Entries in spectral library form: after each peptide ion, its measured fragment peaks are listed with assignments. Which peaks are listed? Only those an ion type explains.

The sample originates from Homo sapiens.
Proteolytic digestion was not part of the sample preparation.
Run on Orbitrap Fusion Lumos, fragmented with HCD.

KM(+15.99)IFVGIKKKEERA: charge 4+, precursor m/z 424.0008
(120.081, 38) <immonium F>
(143.118, 8) <int(GI-CO)>
(171.113, 4) <int(GI)>
(195.113, 2) <b3 2+>
(212.139, 2) <b2-CH4SO>
(233.131, 4) <int(M(+15.99)I-CO)>
(242.186, 2) <int(IK)>
(246.156, 2) <y2>
(257.197, 6) <int(KK)>
(259.111, 4) <b2-NH3>
(261.126, 5) <int(M(+15.99)I)>
(270.181, 2) <int(VGI)>
(276.137, 2) <b2>
(325.224, 3) <b3-CH4SO>
(334.541, 2) <y8 3+>
(353.548, 10) <y9 3+>
(372.195, 6) <b3-NH3>
(375.199, 10) <y3>
(380.719, 4) <y6 2+>
(389.220, 20) <b3>
(408.000, 2) <p-CH4SO 4+>
(408.196, 6) <int(M(+15.99)IF)>
(408.252, 2) <p-CH4SO 4+ 13C>
(419.744, 8) <p-NH3 4+>
(419.994, 11) <p-NH3 4+ 13C>
(427.300, 3) <int(GIKK)>
(436.255, 2) <y7-NH3 2+>
(436.755, 2) <y7-NH3 2+ 13C>
(444.766, 29) <y7 2+>
(472.291, 8) <b4-CH4SO>
(501.307, 10) <y8 2+>
(504.238, 11) <y4>
(508.293, 8) <a4>
(518.279, 2) <b4-H2O>
(519.262, 8) <b4-NH3>
(520.811, 2) <y9-H2O 2+>
(521.310, 6) <y9-NH3 2+>
(529.819, 100) <y9 2+>
(536.290, 32) <b4>
(579.352, 25) <y10 2+>
(632.336, 26) <y5>
(652.887, 13) <y11 2+>
(760.431, 26) <y6>
(888.523, 7) <y7>
Est. probability: 0.99

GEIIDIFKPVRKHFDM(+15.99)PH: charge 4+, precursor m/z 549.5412
(120.081, 29) <immonium F>
(156.077, 10) <y1>
(159.076, 78) <a2>
(187.071, 60) <b2>
(235.118, 7) <y2-H2O>
(253.130, 17) <y2>
(300.154, 10) <b3>
(342.202, 30) <int(IID)>
(400.164, 11) <y3>
(556.632, 17) <y13 3+>
(594.975, 62) <y14 3+>
(608.322, 13) <y10-CH4SO 2+>
(632.670, 86) <y15 3+>
(640.320, 56) <y10 2+>
(670.365, 100) <y16 3+>
(704.367, 25) <y11 2+>
(745.899, 9) <y12-CH4SO 2+>
(746.406, 15) <y12-CH4SO 2+ 13C>
(777.903, 45) <y12 2+>
(802.447, 8) <y13-CH4SO 2+>
(834.446, 14) <y13 2+>
(859.960, 22) <y14-CH4SO 2+>
(891.959, 58) <y14 2+>
(948.497, 7) <y15 2+>
(949.003, 9) <y15 2+ 13C>
Est. probability: 0.99